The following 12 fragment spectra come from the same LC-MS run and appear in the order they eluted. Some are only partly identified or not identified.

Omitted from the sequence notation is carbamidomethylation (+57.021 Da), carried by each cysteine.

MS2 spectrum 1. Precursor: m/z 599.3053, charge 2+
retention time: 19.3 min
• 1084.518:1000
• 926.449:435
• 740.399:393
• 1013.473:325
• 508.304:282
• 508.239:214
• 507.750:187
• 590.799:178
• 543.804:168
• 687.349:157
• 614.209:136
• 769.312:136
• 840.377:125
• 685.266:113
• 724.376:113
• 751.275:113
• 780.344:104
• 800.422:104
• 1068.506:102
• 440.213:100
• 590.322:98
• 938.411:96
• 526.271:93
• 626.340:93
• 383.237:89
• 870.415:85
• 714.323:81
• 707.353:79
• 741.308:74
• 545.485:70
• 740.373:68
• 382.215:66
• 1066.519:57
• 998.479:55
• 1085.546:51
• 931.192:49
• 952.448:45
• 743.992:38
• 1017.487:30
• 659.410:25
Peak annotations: y3 +HVK at 383.237; y5 +WG at 626.340; y6 +N at 740.373; y8 +GE at 926.449; y9 +S at 1013.473; y10 +A at 1084.518; y10-H2O at 1066.519; b5-H2O at 440.213; b7-NH3 at 741.308; p-NH3++ at 590.799
Match: IASGENWGHVK, probability 99%
PTMs: none; Mass error: +1.9 ppm

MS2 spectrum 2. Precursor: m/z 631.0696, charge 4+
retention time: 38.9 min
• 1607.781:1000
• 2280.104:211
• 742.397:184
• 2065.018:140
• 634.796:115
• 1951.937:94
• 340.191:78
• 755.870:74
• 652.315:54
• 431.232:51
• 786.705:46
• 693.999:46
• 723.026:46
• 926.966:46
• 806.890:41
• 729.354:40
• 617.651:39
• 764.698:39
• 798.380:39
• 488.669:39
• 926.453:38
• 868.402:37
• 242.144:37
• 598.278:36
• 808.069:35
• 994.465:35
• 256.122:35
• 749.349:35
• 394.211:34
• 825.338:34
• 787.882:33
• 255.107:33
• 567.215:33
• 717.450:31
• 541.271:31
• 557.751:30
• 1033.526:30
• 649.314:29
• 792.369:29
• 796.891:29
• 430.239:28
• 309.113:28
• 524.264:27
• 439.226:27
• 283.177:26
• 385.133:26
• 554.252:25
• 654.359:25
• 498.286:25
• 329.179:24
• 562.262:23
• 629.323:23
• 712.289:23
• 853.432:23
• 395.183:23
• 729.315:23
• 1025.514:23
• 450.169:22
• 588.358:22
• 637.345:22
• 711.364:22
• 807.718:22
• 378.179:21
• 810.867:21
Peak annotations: y6 at 742.397; y11++ at 634.796; y14++ +GGK at 755.870; y15 +P at 1607.781; y18 +TGW at 1951.937; y19 +I at 2065.018; y21 +NT at 2280.104; b4-H2O at 439.226; b7-NH3 at 711.364; int(GKP) at 283.177; int(NTI) at 329.179
Match: LQNTITGWPGGKPNAEDANRPER, probability 90%
PTMs: none; Mass error: +0.9 ppm; Species: Flavobacterium johnsoniae

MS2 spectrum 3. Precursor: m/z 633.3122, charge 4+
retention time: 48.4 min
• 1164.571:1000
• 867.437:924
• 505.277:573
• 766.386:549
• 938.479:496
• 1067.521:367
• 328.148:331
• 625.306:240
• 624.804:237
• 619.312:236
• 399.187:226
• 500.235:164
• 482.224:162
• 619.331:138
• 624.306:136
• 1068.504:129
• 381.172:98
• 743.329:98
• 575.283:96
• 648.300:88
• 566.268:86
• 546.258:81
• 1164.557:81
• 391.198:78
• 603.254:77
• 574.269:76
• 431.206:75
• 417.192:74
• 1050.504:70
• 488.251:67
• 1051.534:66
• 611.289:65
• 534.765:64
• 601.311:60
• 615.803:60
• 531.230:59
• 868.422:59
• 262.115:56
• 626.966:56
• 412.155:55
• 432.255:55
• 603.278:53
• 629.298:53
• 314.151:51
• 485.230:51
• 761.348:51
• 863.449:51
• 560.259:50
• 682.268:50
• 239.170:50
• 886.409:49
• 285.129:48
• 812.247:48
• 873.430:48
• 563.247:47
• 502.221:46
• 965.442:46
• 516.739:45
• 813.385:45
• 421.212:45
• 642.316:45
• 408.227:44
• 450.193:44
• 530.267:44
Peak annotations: y5 at 611.289; y7 +EK at 868.422; y8++ +T at 485.230; y16+++ at 624.306; y18++ +DN at 1050.504; b5 at 546.258; b7 +NT at 761.348; y3-NH3 at 450.193; b7-H2O at 743.329
Match: FVSPDNTQFISDIPTEKGSYER, probability 90%
PTMs: none; Mass error: +6.8 ppm; Species: Flavobacterium johnsoniae

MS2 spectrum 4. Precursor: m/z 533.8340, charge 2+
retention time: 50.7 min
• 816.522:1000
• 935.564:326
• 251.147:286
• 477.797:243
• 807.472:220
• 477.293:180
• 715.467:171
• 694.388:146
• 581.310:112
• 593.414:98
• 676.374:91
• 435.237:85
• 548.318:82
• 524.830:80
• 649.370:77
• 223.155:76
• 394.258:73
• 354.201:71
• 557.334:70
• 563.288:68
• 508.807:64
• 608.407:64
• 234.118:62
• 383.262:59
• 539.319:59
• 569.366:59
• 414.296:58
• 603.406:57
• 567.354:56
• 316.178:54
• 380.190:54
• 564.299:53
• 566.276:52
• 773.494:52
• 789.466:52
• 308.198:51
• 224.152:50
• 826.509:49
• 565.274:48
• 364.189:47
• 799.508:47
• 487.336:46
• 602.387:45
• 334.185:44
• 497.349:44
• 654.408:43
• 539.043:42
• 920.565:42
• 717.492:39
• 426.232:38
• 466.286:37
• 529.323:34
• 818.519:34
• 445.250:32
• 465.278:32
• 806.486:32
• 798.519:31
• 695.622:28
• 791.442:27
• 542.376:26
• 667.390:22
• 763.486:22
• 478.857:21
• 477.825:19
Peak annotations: y5 at 602.387; y6 +L at 715.467; y7 +T at 816.522; y8++ +H at 477.293; b2 +IH at 251.147; b4 +TL at 465.278; b6 +TQ at 694.388; b7 +L at 807.472; b8 +L at 920.565; y7-H2O at 798.519; y7-NH3 at 799.508; y8-H2O at 935.564; b3-H2O at 334.185; b5-H2O at 548.318; b6-H2O at 676.374; b7-H2O at 789.466; a2 at 223.155; p-H2O++ at 524.830
Match: IHTLTQLLK, probability 99%
PTMs: none; Mass error: -1.1 ppm; Species: Flavobacterium johnsoniae

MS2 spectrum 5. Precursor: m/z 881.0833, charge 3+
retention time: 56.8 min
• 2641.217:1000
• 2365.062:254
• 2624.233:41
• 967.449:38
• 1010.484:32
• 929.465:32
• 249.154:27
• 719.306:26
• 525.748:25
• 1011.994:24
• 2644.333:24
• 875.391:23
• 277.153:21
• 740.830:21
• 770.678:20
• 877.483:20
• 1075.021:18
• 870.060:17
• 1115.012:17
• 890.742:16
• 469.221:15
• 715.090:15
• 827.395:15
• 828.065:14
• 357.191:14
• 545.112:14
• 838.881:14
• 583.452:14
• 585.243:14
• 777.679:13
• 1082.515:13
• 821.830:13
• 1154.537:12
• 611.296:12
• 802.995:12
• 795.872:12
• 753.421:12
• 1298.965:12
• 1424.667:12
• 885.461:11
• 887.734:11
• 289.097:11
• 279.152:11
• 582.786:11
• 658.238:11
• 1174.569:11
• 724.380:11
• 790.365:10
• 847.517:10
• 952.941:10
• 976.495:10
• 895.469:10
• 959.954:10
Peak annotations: y8 at 967.449; y14++ at 795.872; y18++ at 1010.484; y20++ +CQ at 1154.537; y21 +G at 2365.062; b2 +YL at 277.153; p-NH3+++ at 875.391; p at 2641.217
Match: YLGCQCGIVLTASHNPPEYNGYK, probability 60%; another sequence or form, probability 40%

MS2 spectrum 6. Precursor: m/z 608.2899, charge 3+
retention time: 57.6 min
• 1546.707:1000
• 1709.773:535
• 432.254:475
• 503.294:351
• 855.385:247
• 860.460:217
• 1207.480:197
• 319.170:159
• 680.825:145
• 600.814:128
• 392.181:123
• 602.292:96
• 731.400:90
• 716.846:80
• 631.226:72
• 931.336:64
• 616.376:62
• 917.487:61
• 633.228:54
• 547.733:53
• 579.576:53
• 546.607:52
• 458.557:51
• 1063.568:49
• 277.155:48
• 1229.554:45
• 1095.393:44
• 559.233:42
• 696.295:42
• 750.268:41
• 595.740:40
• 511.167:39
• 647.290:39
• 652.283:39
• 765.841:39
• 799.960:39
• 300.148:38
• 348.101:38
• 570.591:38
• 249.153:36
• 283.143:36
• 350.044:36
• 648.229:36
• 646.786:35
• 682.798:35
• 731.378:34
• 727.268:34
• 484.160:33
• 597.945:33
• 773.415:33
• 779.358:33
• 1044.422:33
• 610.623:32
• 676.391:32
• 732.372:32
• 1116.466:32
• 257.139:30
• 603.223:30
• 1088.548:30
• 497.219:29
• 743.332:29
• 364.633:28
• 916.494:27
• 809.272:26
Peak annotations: y3 +GSR at 319.170; y4 +I at 432.254; y5 +A at 503.294; y6 +L at 616.376; y7 +D at 731.400; y10 +GGA at 916.494; y11 +F at 1063.568; y12++ +H at 600.814; y13++ +C at 680.825; y15 +DA at 1546.707; y16 +Y at 1709.773; y16++ at 855.385; y16+++ at 570.591; b2 +LY at 277.155; b3 +D at 392.181; b11 at 1207.480; b13++ +LA at 696.295; p-H2O+++ at 602.292; int(DACH) at 484.160
Match: LYDACHFGGADLAIGSR, probability 99%
PTMs: only the fixed ones; Mass error: +0.6 ppm

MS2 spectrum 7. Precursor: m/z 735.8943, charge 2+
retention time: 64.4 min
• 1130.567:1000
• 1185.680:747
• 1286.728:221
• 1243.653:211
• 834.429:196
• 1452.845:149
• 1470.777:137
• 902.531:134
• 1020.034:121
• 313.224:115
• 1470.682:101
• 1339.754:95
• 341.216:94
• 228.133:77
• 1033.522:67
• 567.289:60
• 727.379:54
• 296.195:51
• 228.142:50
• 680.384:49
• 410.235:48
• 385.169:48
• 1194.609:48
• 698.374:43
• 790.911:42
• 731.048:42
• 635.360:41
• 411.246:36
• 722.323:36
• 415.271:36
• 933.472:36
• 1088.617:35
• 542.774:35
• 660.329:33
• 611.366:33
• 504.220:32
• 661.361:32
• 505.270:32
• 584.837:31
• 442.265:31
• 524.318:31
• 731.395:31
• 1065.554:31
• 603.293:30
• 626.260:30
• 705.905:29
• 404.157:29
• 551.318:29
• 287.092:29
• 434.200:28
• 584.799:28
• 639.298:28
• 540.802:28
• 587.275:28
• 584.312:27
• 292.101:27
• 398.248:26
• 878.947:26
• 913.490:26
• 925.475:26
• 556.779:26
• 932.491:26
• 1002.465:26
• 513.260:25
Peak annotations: y10 at 1033.522; y11 +P at 1130.567; y12 +L at 1243.653; b2 +LN at 228.133; b3 +L at 341.216; y11-H2O++ at 556.779; a3 at 313.224; p-NH3++ at 727.379; p at 1470.777; int(PTGE) at 385.169
Match: LNLPTGESLIGNDK, probability 60%; another sequence or form, probability 40%

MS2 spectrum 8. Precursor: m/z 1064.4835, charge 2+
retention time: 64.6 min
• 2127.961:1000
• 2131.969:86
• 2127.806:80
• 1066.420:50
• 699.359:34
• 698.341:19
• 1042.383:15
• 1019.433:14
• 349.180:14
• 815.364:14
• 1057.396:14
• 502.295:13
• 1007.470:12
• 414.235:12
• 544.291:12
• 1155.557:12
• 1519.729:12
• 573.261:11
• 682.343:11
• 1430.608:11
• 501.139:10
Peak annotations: y5 at 544.291; y11 at 1155.557; b13 at 1430.608; p at 2127.961
Match: DGVLDKDDDCPTVPGPASNR, probability 60%; another sequence or form, probability 40%

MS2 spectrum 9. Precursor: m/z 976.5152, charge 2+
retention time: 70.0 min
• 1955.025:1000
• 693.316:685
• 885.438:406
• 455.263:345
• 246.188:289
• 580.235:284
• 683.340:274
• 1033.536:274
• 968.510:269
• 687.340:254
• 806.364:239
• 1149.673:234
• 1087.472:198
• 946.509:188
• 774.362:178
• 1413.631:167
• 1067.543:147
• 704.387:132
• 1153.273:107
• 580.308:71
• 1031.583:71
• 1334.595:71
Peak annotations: y6 at 704.387; y8 +EI at 946.509; y9 +S at 1033.536; b6 at 693.316
Match: LAYDTEILSEIKENSVK, probability 45%; LAYDTEIISEIKENSVK, probability 45%

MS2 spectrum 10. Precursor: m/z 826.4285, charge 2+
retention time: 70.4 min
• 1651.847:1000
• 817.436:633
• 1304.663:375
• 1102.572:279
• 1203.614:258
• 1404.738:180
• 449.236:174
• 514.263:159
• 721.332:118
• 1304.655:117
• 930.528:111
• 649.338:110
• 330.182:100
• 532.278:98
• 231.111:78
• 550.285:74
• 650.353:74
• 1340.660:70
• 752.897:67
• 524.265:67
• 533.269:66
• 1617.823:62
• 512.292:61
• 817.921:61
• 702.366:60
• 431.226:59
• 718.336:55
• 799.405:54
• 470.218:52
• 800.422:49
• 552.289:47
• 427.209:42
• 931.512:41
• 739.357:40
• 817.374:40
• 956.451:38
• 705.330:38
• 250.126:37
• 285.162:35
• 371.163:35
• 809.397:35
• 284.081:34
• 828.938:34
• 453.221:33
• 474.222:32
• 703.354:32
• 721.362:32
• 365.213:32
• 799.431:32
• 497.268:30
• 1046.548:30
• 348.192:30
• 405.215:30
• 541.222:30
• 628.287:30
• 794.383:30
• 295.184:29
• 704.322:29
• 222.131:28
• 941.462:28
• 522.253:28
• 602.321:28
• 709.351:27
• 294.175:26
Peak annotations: y2 +FK at 294.175; y3 +A at 365.213; y4 +F at 512.292; y5 +H at 649.338; y7 +PA at 817.436; y8 +I at 930.528; y10 +GD at 1102.572; y11 +T at 1203.614; y11++ at 602.321; y12 +T at 1304.663; y13++ +V at 702.366; y14++ +T at 752.897; b3 +FTV at 348.192; b4 +T at 449.236; b5 +T at 550.285; y6-NH3 at 703.354; y7-NH3 at 800.422; y9-H2O++ at 514.263; b2-H2O at 231.111; b3-H2O at 330.182; b4-H2O at 431.226; b5-H2O at 532.278; b7-H2O at 704.322; b13-H2O at 1340.660; p-NH3++ at 817.921; p at 1651.847; int(AHFA) at 427.209; int(PAHF) at 453.221; int(PAHFA) at 524.265
Match: FTVTTGDIPAHFAFK, probability 99%
PTMs: none; Mass error: +1.1 ppm; Species: Flavobacterium johnsoniae

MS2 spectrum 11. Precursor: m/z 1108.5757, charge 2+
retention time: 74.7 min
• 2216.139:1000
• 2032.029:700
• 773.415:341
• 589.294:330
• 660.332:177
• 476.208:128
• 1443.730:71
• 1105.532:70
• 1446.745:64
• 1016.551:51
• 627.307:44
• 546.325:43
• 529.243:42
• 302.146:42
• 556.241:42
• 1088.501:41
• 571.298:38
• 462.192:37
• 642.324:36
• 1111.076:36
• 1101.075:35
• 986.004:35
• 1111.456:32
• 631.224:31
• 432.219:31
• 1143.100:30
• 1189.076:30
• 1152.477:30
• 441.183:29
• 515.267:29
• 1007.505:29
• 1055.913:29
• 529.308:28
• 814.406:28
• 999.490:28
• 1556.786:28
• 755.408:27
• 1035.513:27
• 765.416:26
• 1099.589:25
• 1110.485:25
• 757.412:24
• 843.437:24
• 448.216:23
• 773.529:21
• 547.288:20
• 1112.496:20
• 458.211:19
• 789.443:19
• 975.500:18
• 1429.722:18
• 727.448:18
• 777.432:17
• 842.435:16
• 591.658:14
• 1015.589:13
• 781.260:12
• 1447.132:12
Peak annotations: y5 at 546.325; y10 at 1105.532; y13 +PQI at 1443.730; y14 +I at 1556.786; y18 at 2032.029; b6 at 660.332; b7 +I at 773.415; y10-NH3 at 1088.501; y18-H2O++ at 1007.505; b6-H2O at 642.324; b7-H2O at 755.408; p at 2216.139; int(PSYQI) at 589.294
Match: AIPSYQIPQIDDSELTANLK, probability 90%
PTMs: none; Mass error: -0.2 ppm; Species: Flavobacterium johnsoniae

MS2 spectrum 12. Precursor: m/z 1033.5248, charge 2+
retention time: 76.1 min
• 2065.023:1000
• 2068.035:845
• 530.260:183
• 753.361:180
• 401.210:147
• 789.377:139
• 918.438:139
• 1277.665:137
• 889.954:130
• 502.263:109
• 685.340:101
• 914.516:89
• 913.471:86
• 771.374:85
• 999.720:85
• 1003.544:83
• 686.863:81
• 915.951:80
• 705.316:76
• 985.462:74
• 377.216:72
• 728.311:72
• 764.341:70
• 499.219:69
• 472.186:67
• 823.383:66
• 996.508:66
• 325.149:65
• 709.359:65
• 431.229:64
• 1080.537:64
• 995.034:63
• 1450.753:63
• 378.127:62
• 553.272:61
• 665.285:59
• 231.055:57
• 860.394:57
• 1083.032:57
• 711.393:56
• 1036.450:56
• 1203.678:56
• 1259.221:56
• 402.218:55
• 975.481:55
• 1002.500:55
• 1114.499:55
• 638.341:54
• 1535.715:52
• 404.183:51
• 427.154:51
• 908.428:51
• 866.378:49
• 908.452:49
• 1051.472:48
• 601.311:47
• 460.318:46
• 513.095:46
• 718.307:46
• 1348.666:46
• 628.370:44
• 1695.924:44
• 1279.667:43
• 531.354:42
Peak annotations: y4 at 460.318; y5 +A at 531.354; y9 at 914.516; y12 +FDT at 1277.665; y17++ at 889.954; b4 at 530.260; b7 +STA at 789.377; b9 +FD at 1051.472; b14 at 1535.715; y6-NH3 at 628.370; b7-H2O at 771.374; b8-H2O at 918.438; a4 at 502.263
Match: TWLESTAFDTPTANALLSK, probability 90%
PTMs: none; Mass error: -0.8 ppm

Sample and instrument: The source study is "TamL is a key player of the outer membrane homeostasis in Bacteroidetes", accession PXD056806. The sample was prepared from Flavobacterium johnsoniae. Recorded for this sample: medium: CYE medium. Peptides were generated by digestion with trypsin. Analysis was carried out on timsTOF Pro.